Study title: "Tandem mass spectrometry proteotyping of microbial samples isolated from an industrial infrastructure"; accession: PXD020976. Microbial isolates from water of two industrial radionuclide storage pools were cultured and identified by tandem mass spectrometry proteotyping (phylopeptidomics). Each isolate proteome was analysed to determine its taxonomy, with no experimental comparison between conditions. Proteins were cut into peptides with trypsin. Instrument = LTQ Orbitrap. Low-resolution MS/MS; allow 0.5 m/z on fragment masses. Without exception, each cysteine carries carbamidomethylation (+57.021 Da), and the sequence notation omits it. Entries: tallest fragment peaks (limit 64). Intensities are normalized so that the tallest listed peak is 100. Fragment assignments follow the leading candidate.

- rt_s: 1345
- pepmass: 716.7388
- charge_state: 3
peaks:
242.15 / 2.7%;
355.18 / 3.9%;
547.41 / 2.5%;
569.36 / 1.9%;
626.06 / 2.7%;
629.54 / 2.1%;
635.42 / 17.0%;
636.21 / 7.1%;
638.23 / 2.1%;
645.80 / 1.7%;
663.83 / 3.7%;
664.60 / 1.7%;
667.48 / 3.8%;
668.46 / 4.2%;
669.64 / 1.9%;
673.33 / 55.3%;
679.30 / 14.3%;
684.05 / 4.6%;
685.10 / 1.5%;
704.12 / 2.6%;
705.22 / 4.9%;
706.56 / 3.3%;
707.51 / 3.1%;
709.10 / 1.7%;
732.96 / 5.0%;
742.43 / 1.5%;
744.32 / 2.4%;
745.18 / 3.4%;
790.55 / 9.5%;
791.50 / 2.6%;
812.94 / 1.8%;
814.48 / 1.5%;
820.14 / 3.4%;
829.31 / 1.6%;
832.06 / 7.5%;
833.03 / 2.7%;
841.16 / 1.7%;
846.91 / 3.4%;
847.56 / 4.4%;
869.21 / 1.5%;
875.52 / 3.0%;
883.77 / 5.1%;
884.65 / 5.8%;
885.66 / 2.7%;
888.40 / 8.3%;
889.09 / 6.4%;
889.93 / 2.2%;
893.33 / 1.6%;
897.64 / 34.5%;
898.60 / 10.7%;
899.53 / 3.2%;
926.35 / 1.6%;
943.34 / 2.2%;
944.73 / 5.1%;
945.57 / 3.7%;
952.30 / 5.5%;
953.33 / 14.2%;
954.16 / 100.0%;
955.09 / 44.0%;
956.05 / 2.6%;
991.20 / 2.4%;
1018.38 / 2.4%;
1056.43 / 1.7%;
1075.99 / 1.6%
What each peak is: y12(2+) 668.46, y14(2+) 790.55, y15(2+) 846.91, y16(2+) 897.64, y17(2+) 954.16, y18(3+) 679.30, b2 242.15, b3 355.18, b12(2+) 706.56, b15(2+) 820.14, b17(3+) 635.42, b18(3+) 673.33, y16-H2O(2+) 888.40
Proposed peptides:
  IKITLDELEAERAGVQHLL [0.99]
Modified residues: none; Calculated mass: 2147.1950 Da; Matched intensity: 55%; Bonds covered: 10 of 18; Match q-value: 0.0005; Observed mass: 2147.195 Da; Order not fixed by the main ion series: D6-E7, L8-R12, A13-V15, Q16-H17